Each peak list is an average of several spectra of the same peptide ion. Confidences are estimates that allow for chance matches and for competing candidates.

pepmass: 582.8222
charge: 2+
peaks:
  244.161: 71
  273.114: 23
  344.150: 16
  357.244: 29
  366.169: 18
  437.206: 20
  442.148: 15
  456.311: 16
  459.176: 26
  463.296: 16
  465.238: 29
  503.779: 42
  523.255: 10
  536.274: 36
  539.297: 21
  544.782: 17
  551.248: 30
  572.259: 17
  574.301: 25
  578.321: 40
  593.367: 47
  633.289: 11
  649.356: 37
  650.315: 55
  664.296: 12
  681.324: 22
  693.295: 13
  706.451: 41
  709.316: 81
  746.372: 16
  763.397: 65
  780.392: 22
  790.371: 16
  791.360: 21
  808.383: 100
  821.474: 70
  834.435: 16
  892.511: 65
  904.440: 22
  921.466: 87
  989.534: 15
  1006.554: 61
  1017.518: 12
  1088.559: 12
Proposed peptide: SANADIHVIPK [99%]
Modifications: none
Explained intensity: 73%
Bonds covered: 9 of 10
Residues whose order the peaks leave open: P10-K11
Peak annotations: b_8 808.383, b_9 921.466, b_7 709.316, y_2 244.161, y_7 821.474, y_8 892.511, y_9 1006.554, y_5 593.367, y_9^2 503.779, y_6 706.451, y_3 357.244, DIHV internal 465.238, b_5 459.176, precursor-NH3^2 574.301, b_3 273.114, a_7 681.324, a_8 780.392, b_9-NH3 904.440, b_8-NH3 791.360, y_10^2 539.297, ADIH internal 437.206, DIH internal 366.169, b_6 572.259, y_4 456.311, IHVI internal 463.296, b_8-H2O 790.371, b_4 344.150, b_5-NH3 442.148, y_9-NH3 989.534

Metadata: Sample origin: Zea mays. MS/MS fragmentation: CID.